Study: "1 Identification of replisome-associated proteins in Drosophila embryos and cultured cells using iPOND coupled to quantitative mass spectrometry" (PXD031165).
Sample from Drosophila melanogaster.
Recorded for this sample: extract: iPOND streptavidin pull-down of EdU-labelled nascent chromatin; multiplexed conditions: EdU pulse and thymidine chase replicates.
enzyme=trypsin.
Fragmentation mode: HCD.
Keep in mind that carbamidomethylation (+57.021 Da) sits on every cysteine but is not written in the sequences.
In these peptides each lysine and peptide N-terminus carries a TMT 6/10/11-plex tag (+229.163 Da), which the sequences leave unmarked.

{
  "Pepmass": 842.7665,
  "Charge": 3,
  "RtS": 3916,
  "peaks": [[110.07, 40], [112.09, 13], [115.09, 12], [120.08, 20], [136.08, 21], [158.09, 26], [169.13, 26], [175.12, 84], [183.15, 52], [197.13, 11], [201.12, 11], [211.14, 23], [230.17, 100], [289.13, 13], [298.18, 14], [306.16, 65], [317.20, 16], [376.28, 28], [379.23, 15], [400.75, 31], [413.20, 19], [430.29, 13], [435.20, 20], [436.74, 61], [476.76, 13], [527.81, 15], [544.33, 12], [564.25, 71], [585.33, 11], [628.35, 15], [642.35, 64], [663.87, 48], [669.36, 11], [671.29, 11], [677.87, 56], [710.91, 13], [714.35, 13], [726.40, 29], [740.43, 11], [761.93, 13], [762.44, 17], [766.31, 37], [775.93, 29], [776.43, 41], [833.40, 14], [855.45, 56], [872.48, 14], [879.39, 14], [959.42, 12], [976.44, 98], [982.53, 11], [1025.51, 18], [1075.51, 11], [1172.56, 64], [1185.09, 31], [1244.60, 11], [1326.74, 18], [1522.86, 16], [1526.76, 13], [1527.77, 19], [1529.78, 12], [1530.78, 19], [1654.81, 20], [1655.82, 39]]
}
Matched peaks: 175.12 is y1, 306.16 is y2, 435.20 is y3, 564.25 is y4, 766.31 is y6, 879.39 is y7, 976.44 is y8, 1075.51 is y9, 1172.56 is y10, 1654.81 is y15, 317.20 is b1, 430.29 is b2, 544.33 is b3, 379.23 is b5++, 872.48 is b6, 436.74 is b6++, 585.33 is b9++, 642.35 is b10++, 677.87 is b11++, 726.40 is b12++, 775.93 is b13++, 158.09 is y1-NH3, 289.13 is y2-NH3, 959.42 is y8-NH3, 740.43 is b5-NH3, 855.45 is b6-NH3, 476.76 is b7-NH3++, 669.36 is b11-NH3++, 169.13 is int PV-CO, 183.15 is int PL-CO, 197.13 is int PV, 201.12 is int LS, 211.14 is int PL, 298.18 is int PLS, 413.20 is int DPLS, 671.29 is int PISDEE, 112.09 is imm(R-NH3), 230.17 is whole tag, 776.43 is b13++ M+1, 1655.82 is y15 M+1
Possible peptides:
1. SLNGRDPLSNAPVPISDEEMR (very strong, 99%)
PTMs: only the fixed ones
Calculated monoisotopic mass: 2525.2747 Da
Mass error: +1.2 ppm
Explained intensity: 74%
Bonds covered: 16 of 20
Measured neutral mass: 2525.278 Da